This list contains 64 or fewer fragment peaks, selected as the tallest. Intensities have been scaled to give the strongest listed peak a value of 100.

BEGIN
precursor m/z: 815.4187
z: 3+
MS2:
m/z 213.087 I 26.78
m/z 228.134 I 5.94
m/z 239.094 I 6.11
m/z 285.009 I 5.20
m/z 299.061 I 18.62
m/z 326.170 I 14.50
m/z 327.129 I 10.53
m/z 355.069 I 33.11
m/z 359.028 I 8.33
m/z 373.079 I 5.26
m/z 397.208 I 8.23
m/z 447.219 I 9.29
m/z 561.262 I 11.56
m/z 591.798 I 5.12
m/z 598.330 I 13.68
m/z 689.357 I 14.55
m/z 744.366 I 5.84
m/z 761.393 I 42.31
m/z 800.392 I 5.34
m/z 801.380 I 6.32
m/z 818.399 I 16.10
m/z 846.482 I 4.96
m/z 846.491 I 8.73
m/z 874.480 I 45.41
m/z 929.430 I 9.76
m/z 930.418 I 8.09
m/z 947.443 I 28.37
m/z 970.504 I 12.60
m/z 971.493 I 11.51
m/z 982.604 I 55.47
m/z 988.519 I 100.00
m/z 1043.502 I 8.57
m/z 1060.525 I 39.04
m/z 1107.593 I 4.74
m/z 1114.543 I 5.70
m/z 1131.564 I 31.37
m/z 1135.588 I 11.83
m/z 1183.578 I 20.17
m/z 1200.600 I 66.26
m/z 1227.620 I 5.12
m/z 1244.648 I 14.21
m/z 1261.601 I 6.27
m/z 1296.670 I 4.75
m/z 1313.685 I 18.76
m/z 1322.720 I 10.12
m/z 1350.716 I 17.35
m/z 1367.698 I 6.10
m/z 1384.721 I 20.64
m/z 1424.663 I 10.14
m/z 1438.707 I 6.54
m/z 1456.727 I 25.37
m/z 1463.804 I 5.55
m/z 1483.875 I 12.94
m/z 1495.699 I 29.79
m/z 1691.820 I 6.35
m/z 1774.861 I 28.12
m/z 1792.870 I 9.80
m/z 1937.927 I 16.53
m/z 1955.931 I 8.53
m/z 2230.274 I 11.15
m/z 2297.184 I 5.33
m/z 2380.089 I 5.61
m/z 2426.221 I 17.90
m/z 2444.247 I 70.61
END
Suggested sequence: QERLAYINPDLALEEKNKGNE (confident)
Modifications: none; Chemical formula: C105H170N30O37; Mass error: -0.0 ppm; Cleavages seen: 13 of 20; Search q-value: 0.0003; Protein match: Stress-induced-phosphoprotein 1 (STIP1, P31948); Position in protein: 349-369; Protein's organism: Homo sapiens; Measured neutral mass: 2443.234 Da; Stretches of unproven order: Q1-A5, P9-D10, K18-N20
Explained peaks:
mz,ion
213.087,internal PD
228.134,internal IN
326.170,internal PDL
327.129,internal NPD
397.208,internal PDLA
447.219,y4
561.262,y5
591.798,b10-18^2
598.330,b5
689.357,y6
744.366,b6-17
761.393,b6
800.392,y7-18
801.380,y7-17
818.399,y7
846.482,a7
874.480,b7
929.430,y8-18
930.418,y8-17
947.443,y8
970.504,b8-18
971.493,b8-17
988.519,b8
1043.502,y9-17
1060.525,y9
1114.543,y10-17
1131.564,y10
1183.578,b10-17
1200.600,b10
1227.620,y11-17
1244.648,y11
1313.685,b11
1367.698,b12-17
1384.721,b12
1438.707,y13-18
1456.727,y13
2297.184,b20
2444.247,precursor

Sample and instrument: The sample derives from Homo sapiens. Recorded for this sample: strain: HEK 293T cells (expression host); material: purified recombinant Sgk3 protein; extract: GluC digest. The proteins had been digested by Glu-C. Spectrometer: Q Exactive. These are deconvoluted peaks, so an ion of higher charge, the precursor included, can appear at its 1+ m/z.